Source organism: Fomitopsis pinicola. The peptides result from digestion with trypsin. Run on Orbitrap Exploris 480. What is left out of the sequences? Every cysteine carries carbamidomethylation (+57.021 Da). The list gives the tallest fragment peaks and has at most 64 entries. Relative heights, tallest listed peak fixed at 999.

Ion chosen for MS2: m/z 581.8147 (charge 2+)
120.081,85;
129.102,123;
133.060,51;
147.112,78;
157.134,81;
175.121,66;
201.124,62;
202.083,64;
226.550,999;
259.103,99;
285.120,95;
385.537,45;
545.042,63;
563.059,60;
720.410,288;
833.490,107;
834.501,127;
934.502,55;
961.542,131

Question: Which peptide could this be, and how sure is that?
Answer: SNGALGEVFIR - 0.99

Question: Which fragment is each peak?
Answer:
120.081	imm(F)
175.121	y1
202.083	b2
259.103	b3
720.410	y6
833.490	y7
961.542	y9

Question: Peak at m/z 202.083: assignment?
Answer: At m/z 202.083 the ion is b2, which denotes the first 2 residues (SN), charge 1+.

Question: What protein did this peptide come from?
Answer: Sm protein F (DAEQUDRAFT_743661, A0A165SXT4, Daedalea quercina), residues 57 to 67; the same sequence is also encoded elsewhere (other genes: 1).